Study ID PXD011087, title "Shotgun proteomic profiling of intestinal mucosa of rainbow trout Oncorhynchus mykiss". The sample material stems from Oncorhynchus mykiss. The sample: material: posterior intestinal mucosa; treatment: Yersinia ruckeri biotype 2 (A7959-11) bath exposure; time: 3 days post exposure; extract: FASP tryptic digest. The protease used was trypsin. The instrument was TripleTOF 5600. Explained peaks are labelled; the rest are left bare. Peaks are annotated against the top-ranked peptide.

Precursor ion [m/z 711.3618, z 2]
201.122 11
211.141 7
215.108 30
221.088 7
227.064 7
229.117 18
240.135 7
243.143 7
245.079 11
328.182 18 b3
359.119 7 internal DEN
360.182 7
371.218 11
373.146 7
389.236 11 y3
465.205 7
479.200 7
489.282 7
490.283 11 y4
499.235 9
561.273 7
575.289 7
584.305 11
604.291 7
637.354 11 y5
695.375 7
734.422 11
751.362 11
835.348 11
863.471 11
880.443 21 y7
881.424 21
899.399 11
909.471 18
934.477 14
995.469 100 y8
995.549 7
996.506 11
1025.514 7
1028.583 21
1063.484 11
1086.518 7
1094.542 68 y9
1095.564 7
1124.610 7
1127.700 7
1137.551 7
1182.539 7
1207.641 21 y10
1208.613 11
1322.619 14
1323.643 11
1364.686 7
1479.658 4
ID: VDLVDENFTELK (prob. 99%)
Monoisotopic mass: 1420.7086 Da; Matched intensity: 37%; Precursor neutral mass: 1420.709 Da